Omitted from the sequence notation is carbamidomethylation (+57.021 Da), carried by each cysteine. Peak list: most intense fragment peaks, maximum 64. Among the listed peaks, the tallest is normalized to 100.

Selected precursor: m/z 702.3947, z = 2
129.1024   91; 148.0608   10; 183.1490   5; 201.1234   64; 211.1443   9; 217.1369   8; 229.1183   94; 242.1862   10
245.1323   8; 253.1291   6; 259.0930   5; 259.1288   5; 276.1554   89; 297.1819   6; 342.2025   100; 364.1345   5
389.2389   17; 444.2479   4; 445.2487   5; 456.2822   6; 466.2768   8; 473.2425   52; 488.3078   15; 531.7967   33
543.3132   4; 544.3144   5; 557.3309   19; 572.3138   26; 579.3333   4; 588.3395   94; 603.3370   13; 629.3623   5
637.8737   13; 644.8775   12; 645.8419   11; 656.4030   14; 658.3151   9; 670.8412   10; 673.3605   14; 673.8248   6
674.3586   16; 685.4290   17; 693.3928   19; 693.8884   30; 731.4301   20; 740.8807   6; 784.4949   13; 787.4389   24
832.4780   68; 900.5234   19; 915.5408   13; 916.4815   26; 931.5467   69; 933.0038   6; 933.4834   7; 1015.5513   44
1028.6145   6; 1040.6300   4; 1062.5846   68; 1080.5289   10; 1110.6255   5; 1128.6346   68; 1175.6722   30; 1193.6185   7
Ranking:
1. DILMVTKDVIKE: firm
Mods: none
Molecular formula: C62H110N14O20S
Calculated monoisotopic mass: 1402.7742 Da
Mass error: +0.5 ppm
Share of listed intensity explained: 76%
Cleavages seen: 11 of 11
Peak assignments: 148.0608 -> y1 | 201.1234 -> a2 | 217.1369 -> int. LM-CO | 229.1183 -> b2 | 242.1862 -> int. IK | 245.1323 -> int. LM | 259.1288 -> y2-NH3 | 276.1554 -> y2 | 342.2025 -> b3 | 389.2389 -> y3 | 444.2479 -> int. VTKD | 445.2487 -> a4 | 456.2822 -> int. KDVI | 466.2768 -> y8^2 | 473.2425 -> b4 | 488.3078 -> y4 | 531.7967 -> y9^2 | 544.3144 -> a5 | 572.3138 -> b5 | 579.3333 -> y10-H2O^2 | 588.3395 -> y10^2 | 603.3370 -> y5 | 644.8775 -> y11^2 | 673.3605 -> b6 | 693.3928 -> precursor-H2O^2 | 693.8884 -> precursor-NH3^2 | 731.4301 -> y6 | 832.4780 -> y7 | 916.4815 -> b8 | 931.5467 -> y8 | 1015.5513 -> b9 | 1062.5846 -> y9 | 1110.6255 -> b10-H2O | 1128.6346 -> b10 | 1175.6722 -> y10

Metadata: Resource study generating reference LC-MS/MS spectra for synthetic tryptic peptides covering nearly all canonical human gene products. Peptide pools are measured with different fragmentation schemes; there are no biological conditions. The sample: run type: standard. Fragmentation = HCD. The sample consists of synthetic peptides.